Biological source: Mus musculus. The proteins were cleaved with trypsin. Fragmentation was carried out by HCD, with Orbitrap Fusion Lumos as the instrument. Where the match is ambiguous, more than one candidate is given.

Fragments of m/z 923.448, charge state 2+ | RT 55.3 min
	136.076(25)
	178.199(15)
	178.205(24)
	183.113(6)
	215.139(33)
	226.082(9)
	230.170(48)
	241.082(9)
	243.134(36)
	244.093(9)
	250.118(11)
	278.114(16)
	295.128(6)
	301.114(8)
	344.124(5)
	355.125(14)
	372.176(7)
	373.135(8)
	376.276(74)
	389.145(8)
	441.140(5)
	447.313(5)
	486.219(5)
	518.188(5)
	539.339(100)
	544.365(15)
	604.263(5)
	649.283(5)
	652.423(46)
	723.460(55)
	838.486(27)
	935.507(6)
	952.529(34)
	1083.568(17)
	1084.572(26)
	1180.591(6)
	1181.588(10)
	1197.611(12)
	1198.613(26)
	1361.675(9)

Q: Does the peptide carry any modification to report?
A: Yes, as follows: a TMT 6/10/11-plex tag on K13.

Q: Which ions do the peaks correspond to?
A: 376.28 = y1 +K[TMT6plex] | 539.34 = y2 +Y | 652.42 = y3 +L | 723.46 = y4 +A | 838.49 = y5 +D | 952.53 = y6 +N | 1083.57 = y7 +M | 1197.61 = y8 +N | 243.13 = b2 +LE | 372.18 = b3 +E | 486.22 = b4 +N | 649.28 = b5 +Y | 935.51 = y6-NH3 | 1180.59 = y8-NH3 | 215.14 = a2 | 226.08 = EN-H2O internal | 244.09 = EN internal | 250.12 = NY-CO internal | 278.11 = NY internal | 301.11 = NDA internal | 355.13 = EEN-H2O internal | 373.14 = EEN internal | 136.08 = immonium Y | 230.17 = intact tag

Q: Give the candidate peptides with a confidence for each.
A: LEENYNMNDALYK[TMT6plex], near certain, 99%

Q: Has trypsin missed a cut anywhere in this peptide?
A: It has none.

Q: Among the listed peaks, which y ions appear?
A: y1, y2, y3, y4, y5, y6, y7 and y8.

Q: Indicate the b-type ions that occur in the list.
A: b2, b3, b4 and b5.